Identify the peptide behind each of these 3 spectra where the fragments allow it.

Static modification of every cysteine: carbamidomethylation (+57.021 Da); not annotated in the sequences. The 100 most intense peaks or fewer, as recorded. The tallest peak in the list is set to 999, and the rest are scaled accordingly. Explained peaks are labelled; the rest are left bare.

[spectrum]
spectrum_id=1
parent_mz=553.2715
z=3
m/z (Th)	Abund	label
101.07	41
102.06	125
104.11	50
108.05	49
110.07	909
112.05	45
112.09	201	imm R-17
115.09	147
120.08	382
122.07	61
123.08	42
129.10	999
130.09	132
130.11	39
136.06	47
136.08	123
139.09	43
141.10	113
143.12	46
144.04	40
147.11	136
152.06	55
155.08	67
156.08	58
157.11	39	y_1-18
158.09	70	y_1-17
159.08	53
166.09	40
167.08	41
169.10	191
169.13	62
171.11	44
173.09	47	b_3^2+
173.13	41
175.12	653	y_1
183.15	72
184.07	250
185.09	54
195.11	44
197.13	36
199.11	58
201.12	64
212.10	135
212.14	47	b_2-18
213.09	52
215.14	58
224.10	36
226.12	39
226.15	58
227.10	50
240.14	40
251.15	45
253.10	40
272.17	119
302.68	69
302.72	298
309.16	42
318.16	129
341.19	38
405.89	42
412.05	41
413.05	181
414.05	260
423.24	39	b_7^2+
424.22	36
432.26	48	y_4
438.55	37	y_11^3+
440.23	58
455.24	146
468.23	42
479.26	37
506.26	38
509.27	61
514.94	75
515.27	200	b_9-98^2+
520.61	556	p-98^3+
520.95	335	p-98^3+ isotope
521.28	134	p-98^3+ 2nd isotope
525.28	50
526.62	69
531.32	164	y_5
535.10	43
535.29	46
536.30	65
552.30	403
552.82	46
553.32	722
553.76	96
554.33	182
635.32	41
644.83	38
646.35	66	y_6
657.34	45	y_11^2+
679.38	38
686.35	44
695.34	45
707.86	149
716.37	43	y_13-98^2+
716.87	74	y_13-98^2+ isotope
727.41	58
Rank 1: KTDSTRRS[+79.9663]DVSVAR
Reliability: 0.85
Runners-up: KT[+79.9663]DSTRRSDVSVAR, 0.05
Measured neutral mass: 1656.793 Da

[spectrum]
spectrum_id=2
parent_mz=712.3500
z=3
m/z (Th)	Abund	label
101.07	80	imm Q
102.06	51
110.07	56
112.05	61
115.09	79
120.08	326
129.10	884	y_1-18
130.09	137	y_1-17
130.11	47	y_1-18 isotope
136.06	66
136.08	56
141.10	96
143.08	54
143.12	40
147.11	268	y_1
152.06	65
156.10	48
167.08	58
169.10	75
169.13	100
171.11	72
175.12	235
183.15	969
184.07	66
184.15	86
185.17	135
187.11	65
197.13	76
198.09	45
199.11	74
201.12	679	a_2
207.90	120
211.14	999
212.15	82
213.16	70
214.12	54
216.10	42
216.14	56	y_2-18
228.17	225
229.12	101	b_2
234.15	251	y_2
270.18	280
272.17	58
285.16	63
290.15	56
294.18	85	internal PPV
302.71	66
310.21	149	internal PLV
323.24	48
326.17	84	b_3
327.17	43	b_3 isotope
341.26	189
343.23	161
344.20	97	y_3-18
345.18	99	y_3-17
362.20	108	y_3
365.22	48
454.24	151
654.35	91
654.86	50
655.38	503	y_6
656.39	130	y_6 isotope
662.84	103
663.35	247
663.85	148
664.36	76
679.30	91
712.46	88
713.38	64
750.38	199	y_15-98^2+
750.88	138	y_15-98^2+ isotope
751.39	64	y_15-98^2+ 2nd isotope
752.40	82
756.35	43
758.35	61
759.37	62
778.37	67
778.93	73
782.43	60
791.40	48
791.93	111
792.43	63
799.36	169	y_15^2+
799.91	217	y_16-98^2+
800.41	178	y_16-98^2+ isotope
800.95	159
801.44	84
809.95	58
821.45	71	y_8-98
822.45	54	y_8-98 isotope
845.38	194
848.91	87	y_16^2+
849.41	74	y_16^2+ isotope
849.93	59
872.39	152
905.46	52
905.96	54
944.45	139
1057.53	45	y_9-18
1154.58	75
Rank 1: DIPLVSSSSSSRPS[+79.9663]PPVQSK
Reliability: 0.70
Runners-up: DIPLVSSSS[+79.9663]SSRPSPPVQSK, 0.10; DIPLVSSSSSS[+79.9663]RPSPPVQSK, 0.05; DIPLVSSSSS[+79.9663]SRPSPPVQSK, 0.05
Measured neutral mass: 2134.028 Da

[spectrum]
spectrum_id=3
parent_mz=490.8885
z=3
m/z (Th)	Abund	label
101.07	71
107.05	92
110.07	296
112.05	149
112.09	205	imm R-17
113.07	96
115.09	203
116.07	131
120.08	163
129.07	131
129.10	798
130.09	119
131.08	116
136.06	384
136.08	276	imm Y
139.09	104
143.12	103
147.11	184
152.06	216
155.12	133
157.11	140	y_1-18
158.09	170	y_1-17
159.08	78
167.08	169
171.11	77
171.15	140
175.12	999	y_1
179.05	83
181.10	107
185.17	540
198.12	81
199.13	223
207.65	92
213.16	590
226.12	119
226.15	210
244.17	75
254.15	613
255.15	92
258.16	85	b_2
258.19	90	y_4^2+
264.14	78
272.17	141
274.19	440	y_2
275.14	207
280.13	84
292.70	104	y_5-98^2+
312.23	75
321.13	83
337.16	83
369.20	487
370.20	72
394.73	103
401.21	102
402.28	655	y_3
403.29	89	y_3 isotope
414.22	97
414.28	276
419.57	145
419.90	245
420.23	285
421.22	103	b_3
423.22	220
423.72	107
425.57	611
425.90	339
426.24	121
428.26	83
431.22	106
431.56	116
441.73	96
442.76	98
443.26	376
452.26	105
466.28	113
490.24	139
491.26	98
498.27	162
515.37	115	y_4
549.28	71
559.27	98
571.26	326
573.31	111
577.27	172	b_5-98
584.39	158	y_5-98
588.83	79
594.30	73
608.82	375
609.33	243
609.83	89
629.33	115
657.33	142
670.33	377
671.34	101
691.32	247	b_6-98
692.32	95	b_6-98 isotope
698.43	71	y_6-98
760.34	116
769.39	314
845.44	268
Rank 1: RTYS[+79.9663]SNS[+79.9663]IKVR
Reliability: 0.55
Runners-up: RTYSS[+79.9663]NS[+79.9663]IKVR, 0.45
Measured neutral mass: 1469.644 Da

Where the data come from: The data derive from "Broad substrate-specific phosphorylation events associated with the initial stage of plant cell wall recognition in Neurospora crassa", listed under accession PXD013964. Species sampled: Neurospora crassa. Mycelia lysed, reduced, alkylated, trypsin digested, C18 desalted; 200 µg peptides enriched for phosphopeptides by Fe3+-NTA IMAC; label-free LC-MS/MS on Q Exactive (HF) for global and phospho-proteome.